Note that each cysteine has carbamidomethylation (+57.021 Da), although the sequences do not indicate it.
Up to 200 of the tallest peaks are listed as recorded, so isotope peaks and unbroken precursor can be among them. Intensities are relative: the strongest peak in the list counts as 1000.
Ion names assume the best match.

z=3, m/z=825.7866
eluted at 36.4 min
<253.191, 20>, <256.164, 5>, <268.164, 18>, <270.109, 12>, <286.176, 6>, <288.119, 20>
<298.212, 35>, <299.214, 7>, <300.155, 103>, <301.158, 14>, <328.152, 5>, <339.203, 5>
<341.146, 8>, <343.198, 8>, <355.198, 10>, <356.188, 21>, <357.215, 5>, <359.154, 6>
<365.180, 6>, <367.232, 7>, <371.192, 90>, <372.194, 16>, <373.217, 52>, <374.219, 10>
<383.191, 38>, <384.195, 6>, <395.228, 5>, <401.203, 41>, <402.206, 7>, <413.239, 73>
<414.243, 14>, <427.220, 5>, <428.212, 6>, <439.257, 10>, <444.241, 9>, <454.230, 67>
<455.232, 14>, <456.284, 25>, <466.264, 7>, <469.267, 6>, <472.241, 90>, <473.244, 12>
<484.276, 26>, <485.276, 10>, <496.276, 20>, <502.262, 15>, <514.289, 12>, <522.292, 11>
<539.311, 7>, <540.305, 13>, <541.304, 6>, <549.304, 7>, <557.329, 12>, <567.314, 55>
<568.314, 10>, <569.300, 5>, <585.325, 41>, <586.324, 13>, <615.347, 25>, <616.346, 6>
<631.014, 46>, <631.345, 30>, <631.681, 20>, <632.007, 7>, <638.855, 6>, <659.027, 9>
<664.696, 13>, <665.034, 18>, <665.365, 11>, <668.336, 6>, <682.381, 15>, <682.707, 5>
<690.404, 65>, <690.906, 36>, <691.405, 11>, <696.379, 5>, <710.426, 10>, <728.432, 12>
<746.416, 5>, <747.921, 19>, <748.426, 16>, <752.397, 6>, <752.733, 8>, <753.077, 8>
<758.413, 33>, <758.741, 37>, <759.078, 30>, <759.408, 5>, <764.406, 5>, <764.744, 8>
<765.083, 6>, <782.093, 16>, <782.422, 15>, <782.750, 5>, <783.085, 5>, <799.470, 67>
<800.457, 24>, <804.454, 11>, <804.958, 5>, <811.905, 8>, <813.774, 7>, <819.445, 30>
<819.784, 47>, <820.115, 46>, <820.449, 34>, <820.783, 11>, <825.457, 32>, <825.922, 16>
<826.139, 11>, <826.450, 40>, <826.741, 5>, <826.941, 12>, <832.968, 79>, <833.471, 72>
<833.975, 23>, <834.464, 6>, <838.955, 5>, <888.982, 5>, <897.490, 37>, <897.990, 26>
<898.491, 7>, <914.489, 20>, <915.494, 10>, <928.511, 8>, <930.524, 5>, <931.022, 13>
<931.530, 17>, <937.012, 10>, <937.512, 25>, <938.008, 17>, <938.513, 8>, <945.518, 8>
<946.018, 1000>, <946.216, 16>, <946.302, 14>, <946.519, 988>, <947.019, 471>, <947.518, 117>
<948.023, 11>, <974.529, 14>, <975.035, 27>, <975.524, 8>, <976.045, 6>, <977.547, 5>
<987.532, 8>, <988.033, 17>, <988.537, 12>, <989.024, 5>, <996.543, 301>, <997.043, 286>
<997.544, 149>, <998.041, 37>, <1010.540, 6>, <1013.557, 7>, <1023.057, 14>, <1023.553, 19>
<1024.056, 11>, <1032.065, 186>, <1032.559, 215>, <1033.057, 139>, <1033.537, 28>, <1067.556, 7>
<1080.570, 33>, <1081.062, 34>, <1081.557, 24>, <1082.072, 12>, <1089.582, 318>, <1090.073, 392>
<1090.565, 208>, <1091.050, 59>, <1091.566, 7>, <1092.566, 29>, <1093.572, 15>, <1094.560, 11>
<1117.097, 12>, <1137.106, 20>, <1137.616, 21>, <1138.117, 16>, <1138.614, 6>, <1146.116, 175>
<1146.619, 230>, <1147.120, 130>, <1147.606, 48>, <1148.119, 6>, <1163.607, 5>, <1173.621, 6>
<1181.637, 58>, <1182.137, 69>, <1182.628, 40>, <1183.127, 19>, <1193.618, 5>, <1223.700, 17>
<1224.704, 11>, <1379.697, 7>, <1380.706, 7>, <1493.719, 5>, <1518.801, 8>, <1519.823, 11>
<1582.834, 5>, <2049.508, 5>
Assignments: 270.109: DAT-H2O internal; 288.119: DAT internal; 298.212: b3; 299.214: b3+i; 300.155: ALD internal; 301.158: ALD internal+i; 328.152: TPE internal; 356.188: y3-NH3; 371.192: ALDA internal; 372.194: ALDA internal+i; 373.217: y3; 374.219: y3+i; 395.228: b4-H2O; 401.203: LDAT internal; 402.206: LDAT internal+i; 413.239: b4; 414.243: b4+i; 456.284: a5; 466.264: b5-H2O; 484.276: b5; 485.276: b5+i; 496.276: PLVDA internal; 502.262: y4; 557.329: a6; 567.314: b6-H2O; 568.314: b6-H2O+i; 585.325: b6; 586.324: b6+i; 615.347: y5; 616.346: y5+i; 668.336: PEGLDR internal; 682.381: b7; 690.404: y12²⁺; 690.906: y12²⁺+i; 691.405: y12²⁺+2i; 710.426: y6-H2O; 728.432: y6; 747.921: y13²⁺; 748.426: y13²⁺+i; 799.470: y7; 804.454: y14²⁺; 804.958: y14²⁺+i; 832.968: y15²⁺; 833.471: y15²⁺+i; 833.975: y15²⁺+2i; 838.955: b16²⁺; 888.982: y16-NH3²⁺; 897.490: y16²⁺; 897.990: y16²⁺+i; 898.491: y16²⁺+2i; 914.489: y8; 915.494: y8+i; 937.012: y17-H2O²⁺; 937.512: y17-NH3²⁺; 938.008: y17-NH3²⁺+i; 938.513: y17-NH3²⁺+2i; 946.018: y17²⁺; 946.519: y17²⁺+i; 947.019: y17²⁺+2i; 947.518: y17²⁺+3i; 988.033: y18-NH3²⁺; 988.537: y18-NH3²⁺+i; 996.543: y18²⁺; 997.043: y18²⁺+i; 997.544: y18²⁺+2i; 998.041: y18²⁺+3i; 1013.557: y9; 1023.057: y19-H2O²⁺; 1023.553: y19-NH3²⁺; 1024.056: y19-NH3²⁺+i; 1032.065: y19²⁺; 1032.559: y19²⁺+i; 1033.057: y19²⁺+2i; 1080.570: y20-H2O²⁺; 1089.582: y20²⁺; 1137.106: y21-H2O²⁺; 1137.616: y21-H2O²⁺+i; 1138.117: y21-H2O²⁺+2i; 1138.614: y21-H2O²⁺+3i; 1146.116: y21²⁺; 1146.619: y21²⁺+i; 1147.120: y21²⁺+2i; 1181.637: y22²⁺; 1182.137: y22²⁺+i; 1223.700: y11; 1224.704: y11+i
Top candidate: LALDATPEGLDRPLVDALLEPTR - 99%
Modifications: none
Monoisotopic mass: 2474.3381 Da
Precursor error: -0.0 ppm
Explained intensity: 74%
Bond coverage: 19 of 22
Protein match: Phosphoribosylformylglycinamidine cyclo-ligase (purM, Q1D8V5)
Location: 204-226
Species: Myxococcus xanthus
Precursor neutral mass: 2474.338 Da

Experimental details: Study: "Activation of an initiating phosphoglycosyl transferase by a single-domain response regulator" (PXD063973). Origin (species): Myxococcus xanthus DK 1622. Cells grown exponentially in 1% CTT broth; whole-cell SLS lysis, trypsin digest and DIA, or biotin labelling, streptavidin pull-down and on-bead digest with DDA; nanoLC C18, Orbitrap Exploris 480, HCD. Experimental condition: strain: DK1622 background; material: cells. For digestion, trypsin was used. The measurements used Orbitrap Exploris 480 as the mass spectrometer and HCD for fragmentation.